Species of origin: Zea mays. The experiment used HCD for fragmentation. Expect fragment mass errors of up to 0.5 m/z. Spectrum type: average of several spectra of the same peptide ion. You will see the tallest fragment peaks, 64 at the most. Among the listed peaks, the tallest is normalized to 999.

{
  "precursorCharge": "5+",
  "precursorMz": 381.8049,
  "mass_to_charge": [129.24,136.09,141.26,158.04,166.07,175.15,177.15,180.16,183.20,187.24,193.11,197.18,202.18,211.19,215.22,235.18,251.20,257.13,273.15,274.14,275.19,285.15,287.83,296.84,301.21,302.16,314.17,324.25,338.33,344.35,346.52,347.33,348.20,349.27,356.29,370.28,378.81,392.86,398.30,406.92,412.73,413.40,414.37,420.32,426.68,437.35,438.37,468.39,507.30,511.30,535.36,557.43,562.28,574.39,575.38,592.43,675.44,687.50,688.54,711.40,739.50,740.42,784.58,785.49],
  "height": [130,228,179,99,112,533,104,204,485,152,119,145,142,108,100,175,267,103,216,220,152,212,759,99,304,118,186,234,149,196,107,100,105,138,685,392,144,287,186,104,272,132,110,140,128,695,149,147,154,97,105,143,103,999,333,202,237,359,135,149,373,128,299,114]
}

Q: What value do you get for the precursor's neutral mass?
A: It comes to 1903.988 Da, via (m/z − 1.00728) × 5.

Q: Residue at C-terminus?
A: Arginine, i.e. R.

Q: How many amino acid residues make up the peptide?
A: The peptide has 16 residues.

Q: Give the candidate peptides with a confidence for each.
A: LM[+15.9949]HHGFITPAPLHYVR
Assignment confidence: very strong

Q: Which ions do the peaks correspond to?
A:
Y immonium	136.09
y1	175.15
b5^2	296.84
a3 or b6^2	370.28
b3	398.30
y3-NH3	420.32
y3	437.35
y3 isotope	438.37
a4	507.30
b4	535.36
y4	574.39
y4 isotope	575.38
b5	592.43
y5	687.50
y5 isotope	688.54
a6	711.40
b6	739.50
b6 isotope	740.42
y6	784.58
y6 isotope	785.49

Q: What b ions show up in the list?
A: b3, b4, b5 and b6.

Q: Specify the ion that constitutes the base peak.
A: m/z 574.39 is y4: the last 4 residues (HYVR), charge 1+.

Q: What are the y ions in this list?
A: y1, y3, y4, y5 and y6.